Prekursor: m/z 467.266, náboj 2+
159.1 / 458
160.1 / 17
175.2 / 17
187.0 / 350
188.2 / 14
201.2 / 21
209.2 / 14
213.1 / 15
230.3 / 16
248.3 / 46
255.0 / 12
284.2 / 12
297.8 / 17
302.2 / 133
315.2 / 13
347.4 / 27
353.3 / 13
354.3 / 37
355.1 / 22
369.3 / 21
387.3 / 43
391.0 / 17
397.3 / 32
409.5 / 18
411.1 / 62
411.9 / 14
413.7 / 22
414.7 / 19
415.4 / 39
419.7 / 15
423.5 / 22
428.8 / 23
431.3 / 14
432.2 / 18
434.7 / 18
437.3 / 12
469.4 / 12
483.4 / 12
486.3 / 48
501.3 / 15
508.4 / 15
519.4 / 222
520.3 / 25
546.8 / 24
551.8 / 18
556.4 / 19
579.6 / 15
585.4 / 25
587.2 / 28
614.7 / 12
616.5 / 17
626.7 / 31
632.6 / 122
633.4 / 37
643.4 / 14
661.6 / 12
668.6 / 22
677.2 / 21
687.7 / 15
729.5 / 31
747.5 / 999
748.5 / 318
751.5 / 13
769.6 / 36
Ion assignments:
a2: 159.1
b2: 187.0
y2: 248.3
b3: 302.2
y3: 347.4
a4: 387.3
b4-H2O: 397.3
b4: 415.4
b5: 486.3
y5: 519.4
y5 iso1: 520.3
y6: 632.6
b7-H2O: 668.6
y7-H2O: 729.5
y7: 747.5
y7 iso1: 748.5
b8-H2O: 769.6
Call: SVDLATVTK
Est. probability: 99%
Mods: none
Bond coverage: 6 of 8
Precursor neutral mass: 932.517 Da
Termini: one end was not made by the enzyme
Residues the ladder does not order: S1-V2, T8-K9

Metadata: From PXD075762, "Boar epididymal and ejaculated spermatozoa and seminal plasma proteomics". The sample derives from Sus scrofa domesticus. Sample conditions: strain: Pietrain; material: epididymal spermatozoa; health: mature fertile; fraction: gel band 16; extract: SDS extraction, SDS-PAGE in-gel tryptic digest. Digestion protease: trypsin. For these measurements the instrument was LTQ Orbitrap Velos and fragmentation was done by CID. Fragment tolerance: 0.5 m/z.